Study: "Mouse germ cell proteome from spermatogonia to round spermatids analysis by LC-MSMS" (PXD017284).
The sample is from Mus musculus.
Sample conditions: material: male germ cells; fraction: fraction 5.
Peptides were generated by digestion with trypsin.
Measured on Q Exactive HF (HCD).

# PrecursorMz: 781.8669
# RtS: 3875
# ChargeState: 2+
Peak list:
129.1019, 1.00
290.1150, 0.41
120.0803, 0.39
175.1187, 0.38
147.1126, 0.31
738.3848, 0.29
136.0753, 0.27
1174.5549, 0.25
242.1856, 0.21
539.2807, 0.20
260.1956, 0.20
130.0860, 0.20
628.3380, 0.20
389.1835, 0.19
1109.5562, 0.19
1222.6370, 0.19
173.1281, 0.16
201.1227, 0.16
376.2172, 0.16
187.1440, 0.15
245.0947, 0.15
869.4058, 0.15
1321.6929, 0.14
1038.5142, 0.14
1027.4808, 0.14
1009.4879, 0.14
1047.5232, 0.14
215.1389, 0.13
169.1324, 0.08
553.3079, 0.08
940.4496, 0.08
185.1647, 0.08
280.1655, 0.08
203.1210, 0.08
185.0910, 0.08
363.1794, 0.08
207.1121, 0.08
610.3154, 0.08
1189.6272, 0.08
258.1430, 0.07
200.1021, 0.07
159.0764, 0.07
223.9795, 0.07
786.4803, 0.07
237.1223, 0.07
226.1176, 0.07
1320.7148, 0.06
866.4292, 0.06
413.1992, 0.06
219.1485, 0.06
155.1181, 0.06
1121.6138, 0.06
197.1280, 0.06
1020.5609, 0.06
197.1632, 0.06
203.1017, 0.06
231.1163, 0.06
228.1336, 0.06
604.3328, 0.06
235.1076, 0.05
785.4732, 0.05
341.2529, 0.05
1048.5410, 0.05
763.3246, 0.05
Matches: {"SAMVFSAMGAAYGTAK": 0.99}
Molecular formula: C68H107N17O21S2 | Monoisotopic mass: 1561.7269 Da | Share of listed intensity explained: 46% | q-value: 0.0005 | Termini: one end was not made by the enzyme | Residues the ladder does not order: S1-A2, M8-A10, G13-A15
What each peak is: 147.1126 [y1 +K] | 376.2172 [y4 +GTA] | 539.2807 [y5 +Y] | 610.3154 [y6 +A] | 869.4058 [y9 +MGA] | 940.4496 [y10 +A] | 1027.4808 [y11 +S] | 1174.5549 [y12 +F] | 159.0764 [b2 +SA] | 290.1150 [b3 +M] | 389.1835 [b4 +V] | 129.1019 [y1-H2O] | 130.0860 [y1-NH3] | 201.1227 [y2-NH3] | 200.1021 [int GAA] | 120.0803 [immonium F] | 136.0753 [immonium Y]